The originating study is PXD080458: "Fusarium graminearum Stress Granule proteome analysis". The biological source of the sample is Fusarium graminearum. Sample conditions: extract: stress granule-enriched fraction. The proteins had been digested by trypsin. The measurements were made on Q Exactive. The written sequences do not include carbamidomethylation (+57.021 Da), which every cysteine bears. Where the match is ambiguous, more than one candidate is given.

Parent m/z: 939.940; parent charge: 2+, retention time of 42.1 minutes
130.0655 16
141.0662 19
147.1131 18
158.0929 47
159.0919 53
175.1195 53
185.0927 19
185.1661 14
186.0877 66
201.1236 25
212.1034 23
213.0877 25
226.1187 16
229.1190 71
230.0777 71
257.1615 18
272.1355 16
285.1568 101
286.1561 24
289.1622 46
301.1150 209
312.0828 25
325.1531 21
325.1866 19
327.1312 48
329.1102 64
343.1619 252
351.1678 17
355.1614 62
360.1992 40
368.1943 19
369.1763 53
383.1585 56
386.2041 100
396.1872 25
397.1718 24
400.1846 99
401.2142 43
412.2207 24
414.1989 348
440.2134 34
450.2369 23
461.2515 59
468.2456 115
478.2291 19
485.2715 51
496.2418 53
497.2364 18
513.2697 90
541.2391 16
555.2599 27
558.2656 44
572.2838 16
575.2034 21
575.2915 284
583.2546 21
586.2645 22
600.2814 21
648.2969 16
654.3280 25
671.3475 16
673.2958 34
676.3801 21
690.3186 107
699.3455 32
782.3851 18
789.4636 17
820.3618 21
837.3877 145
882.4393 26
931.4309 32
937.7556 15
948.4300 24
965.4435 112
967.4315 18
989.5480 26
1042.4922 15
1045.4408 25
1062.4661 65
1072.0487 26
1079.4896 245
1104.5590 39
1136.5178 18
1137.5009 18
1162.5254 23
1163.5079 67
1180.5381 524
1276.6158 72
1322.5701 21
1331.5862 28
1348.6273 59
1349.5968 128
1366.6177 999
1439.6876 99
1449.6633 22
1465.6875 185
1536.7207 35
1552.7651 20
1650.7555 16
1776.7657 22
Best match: LDNAVWTNQFDNTANR (near certain, 99%)
Mods: none | Molecular formula: C80H119N25O28 | Calculated monoisotopic mass: 1877.8656 Da | Bond coverage: 14 of 15 | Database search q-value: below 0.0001 | Taxon: Gibberella zeae | Neutral mass: 1877.865 Da | Order not fixed by the main ion series: L1-D2
Explained peaks:
- 158.0929: y1-NH3
- 159.0919: immonium W
- 175.1195: y1
- 186.0877: int(NA)
- 201.1236: a2
- 229.1190: b2
- 230.0777: int(DN)
- 272.1355: y2-NH3
- 285.1568: int(NAV)
- 286.1561: int(VW)
- 289.1622: y2
- 301.1150: int(DNA)
- 325.1531: b3-H2O
- 343.1619: b3
- 360.1992: y3
- 386.2041: a4
- 396.1872: b4-H2O
- 397.1718: b4-NH3
- 400.1846: int(DNAV)
- 414.1989: b4
- 461.2515: y4
- 485.2715: a5
- 496.2418: b5-NH3
- 513.2697: b5
- 558.2656: y5-NH3
- 575.2915: y5
- 673.2958: y6-NH3
- 690.3186: y6
- 699.3455: b6
- 782.3851: b7-H2O
- 820.3618: y7-NH3
- 837.3877: y7
- 931.4309: p-NH3^2+
- 965.4435: y8
- 1042.4922: b9
- 1062.4661: y9-NH3
- 1079.4896: y9
- 1162.5254: y10-H2O
- 1163.5079: y10-NH3
- 1180.5381: y10
- 1349.5968: y11-NH3
- 1366.6177: y11
- 1465.6875: y12
- 1536.7207: y13
- 1650.7555: y14